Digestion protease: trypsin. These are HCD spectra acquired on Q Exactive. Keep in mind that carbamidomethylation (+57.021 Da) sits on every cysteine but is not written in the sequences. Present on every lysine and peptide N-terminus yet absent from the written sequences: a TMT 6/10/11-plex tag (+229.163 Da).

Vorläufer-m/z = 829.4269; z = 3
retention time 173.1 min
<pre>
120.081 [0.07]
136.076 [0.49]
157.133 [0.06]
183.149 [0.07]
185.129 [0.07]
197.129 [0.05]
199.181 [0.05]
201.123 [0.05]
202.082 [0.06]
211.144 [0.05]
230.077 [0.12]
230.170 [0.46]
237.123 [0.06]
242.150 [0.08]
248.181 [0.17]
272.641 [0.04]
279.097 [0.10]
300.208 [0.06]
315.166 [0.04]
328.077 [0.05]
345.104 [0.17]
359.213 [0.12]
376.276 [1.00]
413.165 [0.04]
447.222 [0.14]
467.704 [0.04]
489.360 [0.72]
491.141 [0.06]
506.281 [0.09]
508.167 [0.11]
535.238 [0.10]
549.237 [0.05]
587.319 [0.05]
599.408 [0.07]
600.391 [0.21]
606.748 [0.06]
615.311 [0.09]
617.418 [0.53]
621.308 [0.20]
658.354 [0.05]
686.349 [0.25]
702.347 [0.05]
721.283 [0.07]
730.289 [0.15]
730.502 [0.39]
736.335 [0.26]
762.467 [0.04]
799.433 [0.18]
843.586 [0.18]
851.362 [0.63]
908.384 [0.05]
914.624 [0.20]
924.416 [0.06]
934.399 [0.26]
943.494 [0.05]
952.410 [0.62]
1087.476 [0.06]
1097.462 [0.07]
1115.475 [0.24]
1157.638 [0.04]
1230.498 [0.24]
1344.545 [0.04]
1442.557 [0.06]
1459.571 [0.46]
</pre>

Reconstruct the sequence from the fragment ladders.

Precursor neutral mass is 2485.259 Da (m/z 829.4269, charge state 3+).

With water plus a proton (19.018) as the starting point, the y ladder from the C-terminus reads:
y1 376.276: +357.258 = K(+229.16)
y2 489.360: +113.084 = L/I
y3 617.418: +128.058 = Q
y4 730.502: +113.084 = L/I
y5 843.586: +113.084 = L/I
y6 914.624: +71.038 = A
Gap from the last y ion to MH+: 1571.64 = an unassigned stretch

b series from the N-terminal end, starting value H+ (1.007):
b1 359.213: +358.206 = E with the terminal +229.16
b2 506.281: +147.068 = F
b3 621.308: +115.027 = D
b4 736.335: +115.027 = D
b5 851.362: +115.027 = D
b6 952.410: +101.048 = T
b7 1115.475: +163.065 = Y
b8 1230.498: +115.023 = D
b9 1344.545: +114.047 = N
b10 1459.571: +115.026 = D

b 1459.571 plus y 914.624 differs from the neutral mass plus two protons by 113.08 = L/I

Matched peptide: EFDDDTYDNDIALLQLK. Calculated mass: 2485.263 Da. The ladders do not distinguish L from I.

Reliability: confident, 99%
Peak assignments: 376.276 y1+ | 489.360 y2+ | 851.362 b5+ | 952.410 b6+ | 617.418 y3+ | 136.076 Y immonium | 230.170 cleaved tag | 1459.571 b10+ | 730.502 y4+ | 934.399 b6-H2O+ | 736.335 b4+ | 1230.498 b8+ | 1115.475 b7+ | 600.391 y3-NH3+ | 621.308 b3+ | 914.624 y6+ | 843.586 y5+ | 345.104 int DND | 230.077 int DN | 359.213 b1+ | 508.167 int YDND | 279.097 int YD | 506.281 b2+ | 242.150 int LQ | 1097.462 b7-H2O+ | 120.081 F immonium | 185.129 int IA | 599.408 y3-H2O+ | 1087.476 a7+ | 202.082 int DN-CO | 924.416 a6+ | 157.133 int IA-CO | 1344.545 b9+